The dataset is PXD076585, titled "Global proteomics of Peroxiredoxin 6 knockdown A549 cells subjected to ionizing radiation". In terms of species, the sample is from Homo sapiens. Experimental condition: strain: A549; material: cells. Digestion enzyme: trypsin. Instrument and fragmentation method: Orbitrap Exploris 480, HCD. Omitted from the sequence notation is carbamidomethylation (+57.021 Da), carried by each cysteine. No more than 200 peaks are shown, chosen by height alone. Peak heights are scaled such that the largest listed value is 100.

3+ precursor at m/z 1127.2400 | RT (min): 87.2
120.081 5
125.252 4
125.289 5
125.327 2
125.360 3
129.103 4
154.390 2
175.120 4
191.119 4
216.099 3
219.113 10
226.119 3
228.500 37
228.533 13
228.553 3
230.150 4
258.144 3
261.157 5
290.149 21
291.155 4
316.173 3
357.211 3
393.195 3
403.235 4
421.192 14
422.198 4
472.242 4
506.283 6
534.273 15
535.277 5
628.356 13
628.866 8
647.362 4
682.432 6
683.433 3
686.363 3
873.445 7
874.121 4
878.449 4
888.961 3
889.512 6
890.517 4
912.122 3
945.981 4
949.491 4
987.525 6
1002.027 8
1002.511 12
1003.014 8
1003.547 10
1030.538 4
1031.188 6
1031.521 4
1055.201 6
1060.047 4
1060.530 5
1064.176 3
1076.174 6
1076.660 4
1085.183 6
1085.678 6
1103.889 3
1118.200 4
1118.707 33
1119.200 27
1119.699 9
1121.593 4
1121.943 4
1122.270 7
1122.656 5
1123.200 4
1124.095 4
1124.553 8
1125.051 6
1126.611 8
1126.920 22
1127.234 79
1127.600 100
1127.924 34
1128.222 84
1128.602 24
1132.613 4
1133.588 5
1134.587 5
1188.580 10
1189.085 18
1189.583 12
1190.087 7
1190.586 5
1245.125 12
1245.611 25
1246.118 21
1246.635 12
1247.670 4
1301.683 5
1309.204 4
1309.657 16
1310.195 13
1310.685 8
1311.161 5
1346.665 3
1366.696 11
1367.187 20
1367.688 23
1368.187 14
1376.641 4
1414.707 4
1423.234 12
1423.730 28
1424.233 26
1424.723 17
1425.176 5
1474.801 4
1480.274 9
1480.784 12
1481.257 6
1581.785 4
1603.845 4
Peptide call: AFAMIIDKLEEDINSSMTN(+0.98)STAASRPPVTLR (prob. 0.85) or AFAMIIDKLEEDIN(+0.98)SSMTNSTAASRPPVTLR (prob. 0.05)
These differ only in where the modification sits.
Monoisotopic mass: 3378.6799 Da
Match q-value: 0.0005
Source protein: Poly(rC)-binding protein 1 (PCBP1, Q15365)
Protein's organism: Homo sapiens
Precursor neutral mass: 3378.698 Da
Marked peaks for the leading candidate:
175.120  y1
682.432  y6
628.356  y12^2
888.961  y17^2
945.981  y18^2
1002.511  y19^2
1060.047  y20^2
1124.553  y21^2
1189.085  y22^2
1245.611  y23^2
1309.657  y24^2
1423.730  y26^2
1480.274  y27^2
219.113  b2
290.149  b3
421.192  b4
534.273  b5
647.362  b6
1003.547  b9
1132.613  b10
1414.707  y26-H2O^2
873.445  b8-NH3
191.119  a2
393.195  a4
506.283  a5
1127.234  precursor^3
316.173  int AMI
120.081  Imm-F
291.155  b3+i
422.198  b4+i
535.277  b5+i
683.433  y6+i
1003.014  y19^2+i
1125.051  y21^2+i
1189.583  y22^2+i
1190.087  y22^2+2i
1190.586  y22^2+3i
1246.118  y23^2+i
1424.233  y26^2+i
1424.723  y26^2+2i
1480.784  y27^2+i